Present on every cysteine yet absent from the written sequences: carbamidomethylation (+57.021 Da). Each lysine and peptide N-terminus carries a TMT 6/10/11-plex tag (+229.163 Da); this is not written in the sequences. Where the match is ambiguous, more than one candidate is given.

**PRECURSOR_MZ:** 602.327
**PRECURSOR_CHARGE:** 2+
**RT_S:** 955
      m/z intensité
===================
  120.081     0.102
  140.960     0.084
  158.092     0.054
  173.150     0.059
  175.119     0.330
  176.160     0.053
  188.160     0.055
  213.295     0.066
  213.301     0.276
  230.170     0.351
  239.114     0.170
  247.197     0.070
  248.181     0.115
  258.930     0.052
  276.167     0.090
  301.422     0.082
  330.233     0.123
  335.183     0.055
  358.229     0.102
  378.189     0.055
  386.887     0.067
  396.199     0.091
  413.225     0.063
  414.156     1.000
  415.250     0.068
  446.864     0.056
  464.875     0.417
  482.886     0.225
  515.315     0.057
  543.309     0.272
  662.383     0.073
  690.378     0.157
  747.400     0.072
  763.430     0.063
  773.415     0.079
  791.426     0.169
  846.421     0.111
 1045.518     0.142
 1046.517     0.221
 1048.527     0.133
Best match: QGQFTHTR
Estimated confidence: 99%
Other candidates: none
Chemical formula: C49[13C]4H83N16[15N]O15; Calculated monoisotopic mass: 1202.6359 Da; Bond coverage: 7 of 7; Source protein: Ryanodine receptor 2 (Ryr2, E9Q401); Protein positions: 3076-3083; Precursor neutral mass: 1202.639 Da
Interpreted peaks:
120.081,imm. F
158.092,y1-NH3
175.119,y1
230.170,cleaved tag
276.167,y2
330.233,a1
358.229,b1
396.199,y3-NH3
413.225,y3
415.250,b2
515.315,a3
543.309,b3
662.383,a4
690.378,b4
763.430,a5
773.415,b5-H2O
791.426,b5
846.421,y7

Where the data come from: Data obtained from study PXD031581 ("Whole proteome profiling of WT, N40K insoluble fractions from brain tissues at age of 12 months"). The sample comes from Mus musculus. Sample conditions: run type: fraction series; material: hippocampus; time: 12 months of age; extract: RIPA-insoluble fraction (8 M urea, 2% SDS); tmt mix: wild type and N40K transgenic; fraction: 34. Cleavage enzyme: trypsin. Setup: Q Exactive HF, HCD.